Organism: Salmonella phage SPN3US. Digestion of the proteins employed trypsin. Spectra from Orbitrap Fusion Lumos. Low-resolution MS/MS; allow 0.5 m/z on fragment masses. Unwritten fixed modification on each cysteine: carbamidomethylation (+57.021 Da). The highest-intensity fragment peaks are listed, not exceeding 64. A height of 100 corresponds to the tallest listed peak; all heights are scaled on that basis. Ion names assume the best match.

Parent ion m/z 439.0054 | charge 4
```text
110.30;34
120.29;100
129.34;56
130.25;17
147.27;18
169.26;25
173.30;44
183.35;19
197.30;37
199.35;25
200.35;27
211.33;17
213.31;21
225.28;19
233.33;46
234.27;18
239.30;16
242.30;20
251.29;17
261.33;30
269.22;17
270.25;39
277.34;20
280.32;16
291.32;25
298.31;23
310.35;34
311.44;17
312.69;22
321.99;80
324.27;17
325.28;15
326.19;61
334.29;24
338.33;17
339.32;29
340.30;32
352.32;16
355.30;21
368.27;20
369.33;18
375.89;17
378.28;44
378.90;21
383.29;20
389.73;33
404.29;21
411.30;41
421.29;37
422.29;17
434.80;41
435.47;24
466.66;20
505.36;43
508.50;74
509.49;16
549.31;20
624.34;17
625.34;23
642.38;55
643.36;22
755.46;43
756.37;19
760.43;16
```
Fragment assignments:
m/z 110.30: immonium H
m/z 120.29: immonium F
m/z 147.27: y1
m/z 291.32: y3
m/z 338.33: b3-H2O
m/z 378.28: y7^2+
m/z 404.29: y4
m/z 505.36: y5
m/z 508.50: y9^2+
m/z 642.38: y6
m/z 643.36: y6 M+1
m/z 755.46: y7
m/z 756.37: y7 M+1
m/z 760.43: b14^2+
What it could be:
1. NLKPDGLFLLHTIGSK, probability 65%
2. NLKPDGIFLLHTIGSK, probability 35%
Observed mass: 1751.992 Da